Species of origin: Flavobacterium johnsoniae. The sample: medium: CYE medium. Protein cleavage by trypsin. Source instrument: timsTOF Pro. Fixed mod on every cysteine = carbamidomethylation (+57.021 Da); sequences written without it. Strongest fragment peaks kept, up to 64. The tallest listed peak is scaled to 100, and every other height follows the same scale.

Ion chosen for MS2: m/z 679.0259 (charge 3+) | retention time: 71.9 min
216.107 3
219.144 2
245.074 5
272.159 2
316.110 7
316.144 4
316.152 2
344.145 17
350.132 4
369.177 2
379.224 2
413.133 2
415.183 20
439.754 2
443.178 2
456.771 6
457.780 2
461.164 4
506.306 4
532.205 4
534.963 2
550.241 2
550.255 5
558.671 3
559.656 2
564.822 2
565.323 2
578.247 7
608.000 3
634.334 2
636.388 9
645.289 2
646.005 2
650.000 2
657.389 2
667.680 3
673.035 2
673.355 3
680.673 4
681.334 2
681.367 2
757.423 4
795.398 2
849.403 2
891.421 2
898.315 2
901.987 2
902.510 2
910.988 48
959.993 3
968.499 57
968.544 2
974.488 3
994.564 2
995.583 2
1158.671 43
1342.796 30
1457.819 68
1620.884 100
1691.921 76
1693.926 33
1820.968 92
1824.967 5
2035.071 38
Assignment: VDEAYDAIFVRPVNALSR
Certainty: high, 99%
Formula: C91H143N25O28 | Calculated mass: 2034.0534 Da | Precursor mass error: +1.2 ppm | Intensity explained: 82% | Bonds covered: 11 of 17 | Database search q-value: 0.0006 | From protein: NADH dehydrogenase subunit L (SAMN05444388_101715, A0A1M5H5Y3) | Location: 552-569 | Organism: Flavobacterium johnsoniae | Precursor neutral mass: 2034.056 Da | Peptide ends: one end was not made by the enzyme
Peak assignments: 1620.884 (y14) | 1820.968 (y16) | 1691.921 (y15) | 1457.819 (y13) | 968.499 (y17 2+) | 910.988 (y16 2+) | 1158.671 (y10) | 2035.071 (precursor) | 1342.796 (y12) | 415.183 (b4) | 344.145 (b3) | 636.388 (y11 2+) | 578.247 (b5) | 456.771 (y8 2+) | 350.132 (internal-AYD) | 506.306 (y9 2+) | 959.993 (y17-NH3 2+) | 673.355 (precursor-NH3 3+) | 901.987 (y16-H2O 2+) | 646.005 (y17 3+) | 272.159 (internal-ALS) | 795.398 (b14 2+) | 316.152 (a3)